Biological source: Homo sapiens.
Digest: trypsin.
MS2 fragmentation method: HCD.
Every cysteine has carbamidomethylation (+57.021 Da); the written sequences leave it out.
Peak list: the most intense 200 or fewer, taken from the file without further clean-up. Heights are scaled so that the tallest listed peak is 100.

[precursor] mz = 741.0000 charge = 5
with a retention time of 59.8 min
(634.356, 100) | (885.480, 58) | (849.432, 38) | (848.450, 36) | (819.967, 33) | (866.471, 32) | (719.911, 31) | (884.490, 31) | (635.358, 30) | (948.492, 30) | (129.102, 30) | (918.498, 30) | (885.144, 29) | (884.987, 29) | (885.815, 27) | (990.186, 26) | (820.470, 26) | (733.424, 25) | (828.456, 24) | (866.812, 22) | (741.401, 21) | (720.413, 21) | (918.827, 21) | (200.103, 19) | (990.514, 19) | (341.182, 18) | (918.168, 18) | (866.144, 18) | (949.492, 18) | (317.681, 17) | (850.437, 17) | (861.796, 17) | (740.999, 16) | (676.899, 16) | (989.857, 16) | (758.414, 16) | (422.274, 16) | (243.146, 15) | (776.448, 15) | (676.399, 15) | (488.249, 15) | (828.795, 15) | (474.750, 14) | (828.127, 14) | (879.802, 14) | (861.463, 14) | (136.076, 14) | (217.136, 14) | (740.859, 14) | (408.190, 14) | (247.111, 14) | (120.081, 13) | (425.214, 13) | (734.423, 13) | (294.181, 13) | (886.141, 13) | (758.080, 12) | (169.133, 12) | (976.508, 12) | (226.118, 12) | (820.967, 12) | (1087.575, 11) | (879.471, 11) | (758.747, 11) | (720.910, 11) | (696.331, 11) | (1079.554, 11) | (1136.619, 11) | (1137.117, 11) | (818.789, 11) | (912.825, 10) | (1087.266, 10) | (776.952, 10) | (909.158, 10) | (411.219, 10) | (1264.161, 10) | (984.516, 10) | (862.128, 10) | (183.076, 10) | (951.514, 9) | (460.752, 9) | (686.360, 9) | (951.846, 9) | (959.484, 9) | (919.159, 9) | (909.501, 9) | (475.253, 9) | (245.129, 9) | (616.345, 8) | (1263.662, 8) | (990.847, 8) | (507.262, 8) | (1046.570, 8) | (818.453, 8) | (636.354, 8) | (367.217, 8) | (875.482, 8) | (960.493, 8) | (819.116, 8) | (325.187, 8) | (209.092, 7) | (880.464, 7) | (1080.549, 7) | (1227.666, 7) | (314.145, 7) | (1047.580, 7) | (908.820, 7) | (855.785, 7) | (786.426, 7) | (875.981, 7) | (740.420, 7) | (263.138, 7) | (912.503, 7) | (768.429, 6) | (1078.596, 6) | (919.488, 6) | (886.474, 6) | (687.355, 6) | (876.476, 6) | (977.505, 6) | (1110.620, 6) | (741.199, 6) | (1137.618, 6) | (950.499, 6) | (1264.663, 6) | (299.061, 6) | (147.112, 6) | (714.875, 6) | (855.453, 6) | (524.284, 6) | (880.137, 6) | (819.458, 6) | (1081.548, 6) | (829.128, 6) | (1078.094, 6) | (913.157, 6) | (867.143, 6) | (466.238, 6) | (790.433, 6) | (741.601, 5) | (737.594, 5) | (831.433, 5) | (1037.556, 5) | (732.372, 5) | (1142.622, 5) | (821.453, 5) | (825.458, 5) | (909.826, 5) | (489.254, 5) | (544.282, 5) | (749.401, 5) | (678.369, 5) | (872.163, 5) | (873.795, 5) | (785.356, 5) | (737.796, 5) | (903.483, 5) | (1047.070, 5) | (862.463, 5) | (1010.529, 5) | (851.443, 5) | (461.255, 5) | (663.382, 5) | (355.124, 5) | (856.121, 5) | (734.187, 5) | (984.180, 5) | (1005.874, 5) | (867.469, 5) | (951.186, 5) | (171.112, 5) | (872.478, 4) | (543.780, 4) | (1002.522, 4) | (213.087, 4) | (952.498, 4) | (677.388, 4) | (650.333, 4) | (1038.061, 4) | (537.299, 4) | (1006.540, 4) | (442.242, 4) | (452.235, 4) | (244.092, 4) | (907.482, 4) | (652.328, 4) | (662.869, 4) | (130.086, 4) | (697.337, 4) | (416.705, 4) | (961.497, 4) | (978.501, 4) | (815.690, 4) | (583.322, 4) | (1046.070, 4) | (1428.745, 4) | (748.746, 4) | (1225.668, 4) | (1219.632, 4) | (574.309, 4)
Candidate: AQNKPFYVVAESFKFVRLFPLNQQDVPDKFK as its M+1 isotope
Conf.: 75%
Could also be: AQNKPFYVVAESFKFVRLFPLN[+0.9840]QQDVPDKFK (10%); AQNKPFYVVAESFKFVRLFPLNQ[+0.9840]QDVPDKFK (5%)
From protein: Translation initiation factor eIF2B subunit alpha (EIF2B1, Q14232); Protein positions: 221-251; Neutral mass: 3699.964 Da (M+1 peak)
Peak identities, taking the likeliest candidate: 120.08 Imm-F; 129.10 y(1)-H2O; 130.09 y(1)-NH3; 136.08 Imm-Y; 147.11 y(1); 171.11 internal VA; 183.08 b(2)-NH3; 200.10 b(2); 213.09 internal PD; 243.15 internal NK; 244.09 internal QD; 245.13 internal PF; 263.14 internal YV; 294.18 y(2); 314.15 b(3); 317.68 y(5)++; 325.19 internal PLN; 341.18 internal PDK; 367.22 y(6)++; 408.19 internal PFY; 416.71 b(7)-NH3++; 422.27 y(3); 425.21 b(7)++; 442.24 b(4); 466.24 b(8)-NH3++; 474.75 b(8)++; 475.25 b(8)++ isotope; 488.25 internal PDKF; 489.25 internal PDKF isotope; 507.26 internal PFYV; 524.28 b(9)++; 537.30 y(4); 543.78 y(9)-H2O++; 544.28 y(9)-H2O++ isotope; 616.35 y(5)-H2O; 634.36 y(5); 635.36 y(5) isotope; 686.36 b(6); 696.33 internal PLNQQD; 697.34 internal PLNQQD isotope; 714.88 y(12)++; 732.37 b(13)-H2O++; 733.42 y(6); 734.42 y(6) isotope; 758.08 b(19)+++; 758.41 b(19)+++ isotope; 758.75 b(19)+++ 2nd isotope; 790.43 b(20)+++; 818.45 y(20)+++; 818.79 y(20)+++ isotope; 828.13 b(21)+++; 828.46 b(21)+++ isotope; 828.80 b(21)+++ 2nd isotope; 829.13 b(21)+++ 3rd isotope; 831.43 y(7)-NH3; 848.45 y(7); 849.43 b(7); 850.44 b(7) isotope; 851.44 b(7) 2nd isotope; 861.46 y(21)+++; 861.80 y(21)+++ isotope; 862.13 y(21)+++ 2nd isotope; 862.46 y(21)+++ 3rd isotope; 866.14 b(22)+++; 866.47 b(22)+++ isotope; 866.81 b(22)+++ 2nd isotope; 867.14 b(22)+++ 3rd isotope; 885.14 y(22)+++; 885.48 y(22)+++ isotope; 885.82 y(22)+++ 2nd isotope; 908.82 b(23)+++; 909.16 b(23)+++ isotope; 918.17 y(23)+++; 918.50 y(23)+++ isotope; 918.83 y(23)+++ 2nd isotope; 919.16 y(23)+++ 3rd isotope; 948.49 b(8); 949.49 b(8) isotope; 950.50 b(8) 2nd isotope; 951.19 y(24)+++; 951.51 b(24)+++; 951.85 b(24)+++ isotope; 959.48 y(8)-NH3; 960.49 y(8)-NH3 isotope; 961.50 y(8)-NH3 2nd isotope; 976.51 y(8); 977.51 y(8) isotope; 978.50 y(8) 2nd isotope; 989.86 b(25)+++; 990.19 b(25)+++ isotope; 990.51 b(25)+++ 2nd isotope; 990.85 b(25)+++ 3rd isotope; 1006.54 b(17)++; 1037.56 y(17)-NH3++; 1038.06 y(17)-NH3++ isotope; 1046.07 y(17)++; 1046.57 y(17)++ isotope; 1047.07 y(17)++ 2nd isotope; 1047.58 y(17)++ 3rd isotope; 1136.62 b(19)++; 1137.12 b(19)++ isotope; 1137.62 b(19)++ 2nd isotope; 1428.75 y(12)